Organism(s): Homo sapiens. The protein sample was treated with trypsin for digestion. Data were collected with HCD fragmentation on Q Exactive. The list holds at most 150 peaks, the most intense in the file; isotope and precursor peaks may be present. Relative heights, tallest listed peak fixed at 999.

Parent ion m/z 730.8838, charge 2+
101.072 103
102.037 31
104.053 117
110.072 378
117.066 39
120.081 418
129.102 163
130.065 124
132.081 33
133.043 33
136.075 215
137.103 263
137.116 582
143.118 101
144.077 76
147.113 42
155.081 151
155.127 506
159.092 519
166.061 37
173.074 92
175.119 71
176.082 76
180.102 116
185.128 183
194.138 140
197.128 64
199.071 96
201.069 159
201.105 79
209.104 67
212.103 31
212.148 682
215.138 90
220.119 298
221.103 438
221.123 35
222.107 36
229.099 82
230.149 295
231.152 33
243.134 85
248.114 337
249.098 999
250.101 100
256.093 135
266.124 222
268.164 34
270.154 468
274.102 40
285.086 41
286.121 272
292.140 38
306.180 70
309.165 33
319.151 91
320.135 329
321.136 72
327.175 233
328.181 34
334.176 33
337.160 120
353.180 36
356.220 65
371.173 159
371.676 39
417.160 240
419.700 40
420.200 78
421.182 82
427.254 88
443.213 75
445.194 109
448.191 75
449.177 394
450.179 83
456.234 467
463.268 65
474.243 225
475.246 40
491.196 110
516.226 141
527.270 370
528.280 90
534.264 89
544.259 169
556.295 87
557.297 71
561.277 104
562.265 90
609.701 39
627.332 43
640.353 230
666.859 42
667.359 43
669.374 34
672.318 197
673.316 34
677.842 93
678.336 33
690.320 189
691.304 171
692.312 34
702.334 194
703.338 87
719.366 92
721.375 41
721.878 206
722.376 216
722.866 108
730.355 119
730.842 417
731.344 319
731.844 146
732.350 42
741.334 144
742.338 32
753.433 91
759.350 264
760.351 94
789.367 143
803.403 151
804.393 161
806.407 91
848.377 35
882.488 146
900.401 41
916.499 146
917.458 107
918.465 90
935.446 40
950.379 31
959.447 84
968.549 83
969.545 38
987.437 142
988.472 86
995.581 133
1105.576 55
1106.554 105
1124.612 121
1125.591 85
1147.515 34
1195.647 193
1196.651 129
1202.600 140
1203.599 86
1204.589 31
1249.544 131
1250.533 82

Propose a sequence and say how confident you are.
QHAEIEILAWDK[Label:13C(6)15N(2)] (confidence 99%)

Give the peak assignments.
101.072 a1 | 110.072 imm. H | 137.116 y1-18 | 155.127 y1 | 159.092 imm. W | 185.128 internal-LA | 209.104 internal-HA | 215.138 internal-EI-28 | 243.134 internal-EI | 248.114 b2-18 | 249.098 b2-17 | 250.101 b2-17 isotope | 266.124 b2 | 270.154 y2 | 309.165 a3 | 319.151 b3-18 | 320.135 b3-17 | 321.136 b3-17 isotope | 337.160 b3 | 356.220 internal-IEI | 427.254 internal-EILA | 443.213 internal-AEIE | 448.191 b4-18 | 449.177 b4-17 | 450.179 b4-17 isotope | 456.234 y3 | 527.270 y4 | 561.277 b5-18 | 562.265 b5-17 | 640.353 y5 | 666.859 y11^2+ | 667.359 y11^2+ isotope | 690.320 b6-18 | 691.304 b6-17 | 692.312 b6-17 isotope | 721.878 precursor-18^2+ | 722.376 precursor-17^2+ | 753.433 y6 | 803.403 b7-18 | 804.393 b7-17 | 882.488 y7 | 916.499 b8-18 | 917.458 b8-17 | 918.465 b8-17 isotope | 1124.612 y9 | 1195.647 y10 | 1196.651 y10 isotope